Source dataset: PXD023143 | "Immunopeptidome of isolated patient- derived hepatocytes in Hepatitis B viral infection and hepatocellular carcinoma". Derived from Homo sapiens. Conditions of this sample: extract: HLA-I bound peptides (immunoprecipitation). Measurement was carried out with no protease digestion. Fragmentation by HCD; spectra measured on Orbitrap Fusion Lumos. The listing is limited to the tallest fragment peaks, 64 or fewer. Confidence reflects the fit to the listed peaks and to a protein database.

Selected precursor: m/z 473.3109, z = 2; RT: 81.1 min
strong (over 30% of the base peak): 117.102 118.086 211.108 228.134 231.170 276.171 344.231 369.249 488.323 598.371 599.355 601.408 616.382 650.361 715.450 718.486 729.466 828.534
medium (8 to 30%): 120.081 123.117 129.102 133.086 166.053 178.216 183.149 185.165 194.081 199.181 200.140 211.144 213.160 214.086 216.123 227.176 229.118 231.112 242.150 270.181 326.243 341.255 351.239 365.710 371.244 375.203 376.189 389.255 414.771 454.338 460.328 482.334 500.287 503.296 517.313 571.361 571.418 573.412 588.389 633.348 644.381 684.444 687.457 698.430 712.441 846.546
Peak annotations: y1+ +V (118.086) | y2+ +L (231.170) | y5+ +KLV (571.418) | y6+ +F (718.486) | y7+ +Q (846.546) | b2+ +VQ (228.134) | b3+ +F (375.203) | b4+ +K (503.296) | b5+ +L (616.382) | b6+ +V (715.450) | b7+ +L (828.534) | b7++ (414.771) | y2-H2O+ (213.160) | b2-NH3+ (211.108) | b5-H2O+ (598.371) | b5-NH3+ (599.355) | b6-NH3+ (698.430) | a2+ (200.140) | a5+ (588.389) | a6+ (687.457) | int FK (276.171) | int LVL (326.243) | int KLV (341.255) | int FKL (389.255) | int KLVL (454.338) | int FKLV (488.323) | int QFKL (517.313) | imm. F (120.081)
Top hit: VQFKLVLV (confidence 99%)
Error: +1.4 ppm | Explained intensity: 58% | Bond coverage: 7 of 7 | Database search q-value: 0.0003 | Source protein: GTP-binding nuclear protein Ran (RAN, P62826) | Location: 9-16 | Species: Homo sapiens | Stretches of unproven order: none